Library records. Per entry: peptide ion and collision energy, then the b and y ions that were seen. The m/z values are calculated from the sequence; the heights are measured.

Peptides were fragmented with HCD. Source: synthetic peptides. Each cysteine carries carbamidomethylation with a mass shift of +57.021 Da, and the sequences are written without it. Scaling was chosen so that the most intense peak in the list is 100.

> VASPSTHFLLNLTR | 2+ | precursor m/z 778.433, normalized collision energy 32
171.113 25 b(2)+
175.119 12 y(1)+
258.145 11 b(3)+
276.167 5 y(2)+
389.251 5 y(3)+
503.294 15 y(4)+
507.298 23 y(8)++
527.290 2 b(10)++
543.277 1 b(6)+
557.822 12 y(9)++
601.338 11 y(10)++
616.378 24 y(5)+
640.854 7 b(12)++
649.864 100 y(11)++
680.336 5 b(7)+
693.380 56 y(12)++
728.899 16 y(13)++
729.462 41 y(6)+
827.405 5 b(8)+
876.530 73 y(7)+
940.489 3 b(9)+
1013.589 46 y(8)+
1053.573 2 b(10)+
1114.637 17 y(9)+
1167.616 2 b(11)+
1201.669 20 y(10)+
1280.700 2 b(12)+
1298.722 34 y(11)+
1385.754 10 y(12)+
1456.791 2 y(13)+

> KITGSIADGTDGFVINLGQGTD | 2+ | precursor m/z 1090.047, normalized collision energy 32
134.045 8 y(1)+
235.092 41 y(2)+
242.186 16 b(2)+
292.114 49 y(3)+
343.234 20 b(3)+
400.255 10 b(4)+
420.173 66 y(4)+
477.194 100 y(5)+
487.287 19 b(5)+
530.269 3 b(11)++
558.780 11 b(12)++
590.278 76 y(6)+
600.372 64 b(6)+
632.314 27 b(13)++
671.409 52 b(7)+
681.849 25 b(14)++
704.321 55 y(7)+
738.391 7 b(15)++
786.436 95 b(8)+
795.412 11 b(16)++
817.405 23 y(8)+
843.457 16 b(9)+
851.954 26 b(17)++
880.465 6 b(18)++
916.473 8 y(9)+
944.505 22 b(10)+
973.005 6 b(20)++
1059.532 45 b(11)+
1116.553 17 b(12)+
1263.622 60 b(13)+
1362.690 65 b(14)+
1475.774 22 b(15)+

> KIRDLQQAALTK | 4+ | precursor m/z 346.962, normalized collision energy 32
147.113 76 y(1)+
181.126 2 y(3)++
242.186 2 b(2)+
248.160 100 y(2)+
257.161 10 b(4)++
313.703 31 b(5)++
361.245 40 y(3)+
377.732 53 b(6)++
398.287 2 b(3)+
432.282 38 y(4)+
441.761 13 b(7)++
503.319 8 y(5)+
513.314 16 b(4)+
754.457 22 b(6)+